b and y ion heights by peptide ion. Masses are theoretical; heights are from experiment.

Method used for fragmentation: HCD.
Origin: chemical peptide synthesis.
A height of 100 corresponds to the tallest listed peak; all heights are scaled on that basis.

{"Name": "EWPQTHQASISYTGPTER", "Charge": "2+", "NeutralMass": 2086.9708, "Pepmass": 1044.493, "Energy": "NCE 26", "peak_mz": [1446.697, 1309.638, 1265.591, 1181.580, 1178.559, 1110.543, 979.971, 910.427, 907.406, 886.932, 823.394, 774.376, 723.852, 660.331, 642.288, 559.283, 175.119], "intensity": [6, 6, 2, 10, 2, 7, 13, 9, 6, 100, 2, 2, 2, 3, 2, 3, 1], "annotation": ["y13+", "y12+", "b11+", "y11+", "b10+", "y10+", "y17++", "y8+", "b7+", "y16++", "y7+", "y14++", "y13++", "y6+", "b5+", "y5+", "y1+"]}

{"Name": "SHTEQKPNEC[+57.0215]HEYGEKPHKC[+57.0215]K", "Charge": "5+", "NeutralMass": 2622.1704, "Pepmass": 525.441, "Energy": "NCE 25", "peak_mz": [723.670, 711.342, 680.984, 674.789, 669.350, 638.286, 609.585, 606.259, 583.247, 573.790, 572.297, 547.563, 526.244, 524.906, 493.209, 492.258, 471.563, 455.188, 450.195, 435.238, 425.877, 399.226, 382.862, 356.175, 335.179, 326.146, 307.143, 225.098, 147.113], "intensity": [1, 1, 1, 3, 1, 14, 1, 1, 2, 9, 1, 1, 100, 5, 8, 3, 1, 2, 4, 1, 1, 1, 1, 1, 1, 1, 1, 14, 1], "annotation": ["y17+++", "b6+", "y16+++", "b11++", "y5+", "y15+++", "b15+++", "b10++", "b5+", "y9++", "y4+", "b13+++", "b9++", "y12+++", "b12+++", "y8++", "y11+++", "b4+", "b11+++", "y3+", "y10+++", "y6++", "y9+++", "b6++", "y5++", "b3+", "y2+", "b2+", "y1+"]}

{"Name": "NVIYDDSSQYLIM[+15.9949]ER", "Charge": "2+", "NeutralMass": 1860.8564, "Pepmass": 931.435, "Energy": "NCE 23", "peak_mz": [1648.752, 1558.709, 1535.668, 1411.674, 1372.605, 1298.590, 1257.578, 1185.506, 1142.551, 1055.519, 1022.443, 968.487, 894.384, 874.414, 840.428, 824.880, 807.352, 768.338, 720.320, 686.806, 677.365, 605.293, 564.281, 490.266, 451.197, 327.203, 304.162, 214.119, 175.119], "intensity": [15, 4, 65, 15, 49, 17, 23, 14, 22, 22, 10, 20, 4, 3, 39, 71, 13, 18, 9, 2, 41, 9, 48, 19, 81, 100, 17, 93, 8], "annotation": ["y13+", "b13+", "y12+", "b12+", "y11+", "b11+", "y10+", "b10+", "y9+", "y8+", "b9+", "y7+", "b8+", "y14++", "y6+", "y13++", "b7+", "y12++", "b6+", "y11++", "y5+", "b5+", "y4+", "b4+", "y3+", "b3+", "y2+", "b2+", "y1+"]}

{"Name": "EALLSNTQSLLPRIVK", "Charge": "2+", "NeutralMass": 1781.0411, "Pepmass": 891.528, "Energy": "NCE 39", "peak_mz": [1468.885, 1355.801, 1268.769, 1154.726, 1053.678, 925.619, 838.587, 725.503, 612.419, 515.366, 463.313, 427.255, 359.265, 314.171, 246.181, 201.087, 147.113], "intensity": [10, 46, 19, 19, 19, 36, 14, 21, 59, 4, 2, 3, 3, 43, 3, 100, 12], "annotation": ["y13+", "y12+", "y11+", "y10+", "y9+", "y8+", "y7+", "y6+", "y5+", "y4+", "y8++", "b4+", "y3+", "b3+", "y2+", "b2+", "y1+"]}

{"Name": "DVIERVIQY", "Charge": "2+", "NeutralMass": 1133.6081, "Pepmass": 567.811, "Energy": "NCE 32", "peak_mz": [953.541, 920.520, 825.483, 807.436, 712.399, 678.393, 613.330, 477.274, 460.764, 457.229, 423.224, 413.245, 356.703, 328.187, 310.140, 307.169, 215.103, 182.081], "intensity": [37, 100, 67, 56, 45, 18, 33, 1, 1, 1, 2, 1, 2, 6, 18, 4, 57, 58], "annotation": ["b8+", "y7+", "b7+", "y6+", "b6+", "y5+", "b5+", "b8++", "y7++", "b4+", "y3+", "b7++", "b6++", "b3+", "y2+", "b5++", "b2+", "y1+"]}

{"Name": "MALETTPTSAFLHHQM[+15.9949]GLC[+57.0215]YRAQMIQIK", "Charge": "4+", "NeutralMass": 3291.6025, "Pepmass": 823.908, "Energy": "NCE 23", "peak_mz": [1323.659, 1054.528, 1049.506, 1030.849, 1015.498, 993.154, 950.140, 946.968, 935.435, 916.457, 882.775, 850.424, 769.377, 647.307, 445.212, 316.169, 203.085, 147.113], "intensity": [7, 14, 13, 9, 12, 28, 40, 8, 6, 22, 100, 5, 15, 6, 13, 17, 38, 14], "annotation": ["y22++", "y27+++", "b27+++", "y26+++", "y16++", "y25+++", "y24+++", "y15++", "b17++", "y23+++", "y22+++", "y21+++", "b14++", "b6+", "b4+", "b3+", "b2+", "y1+"]}

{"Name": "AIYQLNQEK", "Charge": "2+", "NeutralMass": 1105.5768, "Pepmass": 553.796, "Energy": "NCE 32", "peak_mz": [1035.547, 922.463, 759.400, 631.341, 589.334, 518.257, 476.250, 461.735, 404.214, 380.203, 348.192, 276.155, 185.128, 147.113], "intensity": [1, 100, 40, 81, 1, 37, 3, 13, 10, 3, 5, 8, 35, 5], "annotation": ["y8+", "y7+", "y6+", "y5+", "b5+", "y4+", "b4+", "y7++", "y3+", "y6++", "b3+", "y2+", "b2+", "y1+"]}